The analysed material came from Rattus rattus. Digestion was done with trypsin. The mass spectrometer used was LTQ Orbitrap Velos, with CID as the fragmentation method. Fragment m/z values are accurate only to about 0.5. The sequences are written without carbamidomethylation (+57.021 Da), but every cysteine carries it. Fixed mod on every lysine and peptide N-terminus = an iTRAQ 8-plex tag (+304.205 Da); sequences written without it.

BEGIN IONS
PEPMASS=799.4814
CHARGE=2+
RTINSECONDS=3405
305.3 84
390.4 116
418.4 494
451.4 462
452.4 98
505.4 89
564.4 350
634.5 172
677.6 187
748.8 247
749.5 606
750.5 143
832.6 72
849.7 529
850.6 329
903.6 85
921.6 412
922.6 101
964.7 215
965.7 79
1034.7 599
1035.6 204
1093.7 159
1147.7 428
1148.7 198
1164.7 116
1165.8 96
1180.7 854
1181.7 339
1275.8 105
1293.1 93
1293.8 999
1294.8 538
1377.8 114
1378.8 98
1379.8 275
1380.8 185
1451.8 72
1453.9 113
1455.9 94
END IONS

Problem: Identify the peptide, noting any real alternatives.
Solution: ISEDTAILK
Confidence: 99%

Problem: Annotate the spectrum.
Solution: y1 (451.4), y2 (564.4), y3 (677.6), y4 (748.8), y5 (849.7), y6 (964.7), y7 (1093.7), y8 (1180.7), b1 (418.4), b2 (505.4), b3 (634.5), b4 (749.5), b6 (921.6), b7 (1034.7), b8 (1147.7), b6-H2O (903.6), a1 (390.4), y1 M+1 (452.4), b4 M+1 (750.5), b6 M+1 (922.6), y6 M+1 (965.7), b7 M+1 (1035.6), b8 M+1 (1148.7), y8 M+1 (1181.7)

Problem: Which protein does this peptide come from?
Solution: KIAA0319 like (Kiaa0319l, A0A8I6APE1, Rattus norvegicus), residues 533 to 541 (other genes whose proteins hold it: 1).

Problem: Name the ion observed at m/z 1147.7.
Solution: For m/z 1147.7, the assignment is b8: the first 8 residues (ISEDTAIL), charge 1+.

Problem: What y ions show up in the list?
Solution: y1, y2, y3, y4, y5, y6, y7 and y8.